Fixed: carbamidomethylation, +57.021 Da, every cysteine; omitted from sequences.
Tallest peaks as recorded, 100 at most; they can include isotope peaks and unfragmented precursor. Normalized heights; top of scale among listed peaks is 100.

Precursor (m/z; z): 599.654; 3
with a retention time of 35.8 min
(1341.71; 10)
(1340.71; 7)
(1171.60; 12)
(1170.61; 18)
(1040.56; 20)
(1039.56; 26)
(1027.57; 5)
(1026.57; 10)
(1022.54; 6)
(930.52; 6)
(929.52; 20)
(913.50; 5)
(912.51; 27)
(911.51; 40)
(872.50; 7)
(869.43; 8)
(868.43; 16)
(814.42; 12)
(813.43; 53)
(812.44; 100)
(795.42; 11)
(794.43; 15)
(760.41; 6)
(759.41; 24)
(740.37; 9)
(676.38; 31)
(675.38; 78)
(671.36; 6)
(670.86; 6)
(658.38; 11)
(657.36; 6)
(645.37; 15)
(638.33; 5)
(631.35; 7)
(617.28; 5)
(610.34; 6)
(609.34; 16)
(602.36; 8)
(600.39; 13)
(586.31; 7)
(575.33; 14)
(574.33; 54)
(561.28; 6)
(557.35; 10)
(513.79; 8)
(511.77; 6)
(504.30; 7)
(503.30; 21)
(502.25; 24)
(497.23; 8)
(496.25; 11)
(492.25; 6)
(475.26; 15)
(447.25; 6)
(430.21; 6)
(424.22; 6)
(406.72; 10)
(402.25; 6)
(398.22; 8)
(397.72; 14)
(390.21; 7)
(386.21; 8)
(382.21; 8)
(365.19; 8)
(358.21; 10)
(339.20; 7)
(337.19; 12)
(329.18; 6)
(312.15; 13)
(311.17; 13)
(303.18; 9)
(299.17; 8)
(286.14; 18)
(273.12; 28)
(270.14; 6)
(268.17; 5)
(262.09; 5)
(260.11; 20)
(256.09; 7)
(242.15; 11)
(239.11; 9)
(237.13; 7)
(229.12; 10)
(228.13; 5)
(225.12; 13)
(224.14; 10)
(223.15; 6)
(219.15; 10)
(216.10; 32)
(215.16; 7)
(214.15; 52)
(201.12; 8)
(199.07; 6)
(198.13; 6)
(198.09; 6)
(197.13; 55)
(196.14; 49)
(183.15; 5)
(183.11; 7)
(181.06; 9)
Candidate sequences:
  QISQGLMQVHTATVQR, probability 99%
Chemical formula: C75H129N25O24S | Calculated mass: 1795.9363 Da | Intensity explained: 64% | Cleavages seen: 11 of 15 | Organism: Leishmania mexicana | Neutral mass: 1795.940 Da | Residues the ladder does not order: Q1-I2, G5-L6, A12-T13, Q15-R16
Explained peaks: 812.44 y7, 675.38 y6, 574.33 y5, 813.43 y7 13C, 214.15 a2, 911.51 y8, 216.10 internal-SQ, 676.38 y6 13C, 273.12 internal-SQG, 912.51 y8 13C, 1039.56 y9, 260.11 internal-MQ, 1040.56 y9 13C, 1170.61 y10, 609.34 b6-H2O, 868.43 b8-H2O, 794.43 y7-H2O, 397.72 y7-H2O^2+, 575.33 y5 13C, 312.15 b3-NH3, 225.12 b2-NH3, 311.17 b3-H2O, 1171.60 y10 13C, 795.42 y7-NH3, 496.25 b5-H2O, 242.15 b2, 406.72 y7^2+, 1341.71 y12 13C, 224.14 b2-H2O, 740.37 b7-H2O, 303.18 y2, 239.11 internal-HT, 869.43 b8-H2O 13C, 201.12 internal-IS, 398.22 y7-H2O^2+ 13C, 299.17 internal-QGL, 386.21 internal-ISQG, 497.23 b5-NH3, 237.13 internal-VH, 183.11 internal-IS-H2O, 1340.71 y12, 215.16 a2 13C, 610.34 b6-H2O 13C, 430.21 internal-QGLM, 402.25 y3, 198.09 internal-SQ-H2O, 671.36 y12^2+ 13C, 511.77 y9-NH3^2+, 1022.54 y9-NH3, 670.86 y12^2+, 447.25 y8-H2O^2+, 329.18 b3, 657.36 y6-H2O, 228.13 internal-QV

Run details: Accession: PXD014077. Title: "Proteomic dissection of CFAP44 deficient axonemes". Sample origin: Leishmania mexicana MHOM/GT/2001/U1103. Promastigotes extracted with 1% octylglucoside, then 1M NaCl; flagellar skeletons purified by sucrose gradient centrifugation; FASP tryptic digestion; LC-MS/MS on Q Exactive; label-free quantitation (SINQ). Experimental condition: strain: MHOM/GT/2001/U1103 Cas9 T7; material: flagellar skeletons (axonemes) of promastigotes; genotype: parental (Cas9 T7); extract: detergent- and salt-insoluble flagellar skeleton fraction. Proteolysis: trypsin. Spectra were acquired by HCD fragmentation; the instrument was Q Exactive.